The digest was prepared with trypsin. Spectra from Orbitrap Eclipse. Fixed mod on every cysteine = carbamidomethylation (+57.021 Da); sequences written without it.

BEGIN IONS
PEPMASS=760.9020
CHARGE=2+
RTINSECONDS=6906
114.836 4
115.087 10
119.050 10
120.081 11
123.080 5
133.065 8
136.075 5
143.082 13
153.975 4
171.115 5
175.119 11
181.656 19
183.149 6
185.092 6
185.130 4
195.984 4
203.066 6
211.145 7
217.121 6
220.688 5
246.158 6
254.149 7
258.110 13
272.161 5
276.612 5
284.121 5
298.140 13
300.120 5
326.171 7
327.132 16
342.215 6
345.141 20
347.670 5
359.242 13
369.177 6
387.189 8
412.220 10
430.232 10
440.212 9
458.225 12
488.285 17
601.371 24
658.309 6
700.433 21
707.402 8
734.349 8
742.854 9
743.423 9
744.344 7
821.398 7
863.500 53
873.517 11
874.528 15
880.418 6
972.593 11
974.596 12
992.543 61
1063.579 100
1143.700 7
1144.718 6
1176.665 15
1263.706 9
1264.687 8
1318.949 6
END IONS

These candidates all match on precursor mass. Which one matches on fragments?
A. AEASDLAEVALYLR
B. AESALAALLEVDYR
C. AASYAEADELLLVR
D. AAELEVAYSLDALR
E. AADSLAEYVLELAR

The answer is E. Matching the b and y ions to the spectrum gives 3 for A, 1 for B, 2 for C, 3 for D and 16 for E.

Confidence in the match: 0.99
Marked peaks:
1063.579 → y9
992.543 → y8
863.500 → y7
601.371 → y5
700.433 → y6
345.141 → b4
488.285 → y4
327.132 → b4-H2O
1176.665 → y10
143.082 → b2
359.242 → y3
258.110 → b3
458.225 → b5
175.119 → y1
115.087 → a2
430.232 → a5
440.212 → b5-H2O
1263.706 → y11
387.189 → internal ADSL
254.149 → internal SLA-H2O
658.309 → b7
342.215 → y3-NH3
246.158 → y2
203.066 → internal DS
272.161 → internal SLA
136.075 → Y immonium
185.130 → internal LA